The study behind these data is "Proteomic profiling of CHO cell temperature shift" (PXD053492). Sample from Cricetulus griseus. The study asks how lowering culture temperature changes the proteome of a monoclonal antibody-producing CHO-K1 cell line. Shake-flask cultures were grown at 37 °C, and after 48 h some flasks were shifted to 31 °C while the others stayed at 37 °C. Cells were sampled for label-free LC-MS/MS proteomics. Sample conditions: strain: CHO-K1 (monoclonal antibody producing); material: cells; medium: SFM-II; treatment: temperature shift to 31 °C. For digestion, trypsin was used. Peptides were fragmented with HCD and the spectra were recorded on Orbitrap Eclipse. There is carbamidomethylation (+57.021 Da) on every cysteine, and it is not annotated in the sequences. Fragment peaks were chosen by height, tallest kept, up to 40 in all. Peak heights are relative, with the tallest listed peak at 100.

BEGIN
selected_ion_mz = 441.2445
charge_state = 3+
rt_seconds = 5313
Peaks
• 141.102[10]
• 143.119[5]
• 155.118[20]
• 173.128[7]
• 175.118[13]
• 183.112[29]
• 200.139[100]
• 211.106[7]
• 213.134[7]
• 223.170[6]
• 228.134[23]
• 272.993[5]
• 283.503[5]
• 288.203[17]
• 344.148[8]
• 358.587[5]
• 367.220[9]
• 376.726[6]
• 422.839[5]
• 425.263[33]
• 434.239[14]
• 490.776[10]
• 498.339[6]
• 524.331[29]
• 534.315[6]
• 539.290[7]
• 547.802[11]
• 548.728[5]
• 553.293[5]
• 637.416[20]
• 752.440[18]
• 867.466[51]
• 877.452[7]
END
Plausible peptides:
#1 NLNLDDIVHIR (99%)
Formula: C57H96N18O18 | Mass error: -2.5 ppm | Matched intensity: 73% | Cleavages seen: 9 of 10 | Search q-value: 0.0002 | Stretches of unproven order: N1-L2
Peak identities:
- y1 +R, 175.118
- y2 +I, 288.203
- y3 +H, 425.263
- y3++, 213.134
- y4 +V, 524.331
- y5 +I, 637.416
- y6 +D, 752.440
- y6++, 376.726
- y7 +D, 867.466
- y7++, 434.239
- y8++ +L, 490.776
- y9++ +N, 547.802
- b2 +NL, 228.134
- y9-NH3++, 539.290
- b2-NH3, 211.106
- a2, 200.139
- LDD internal, 344.148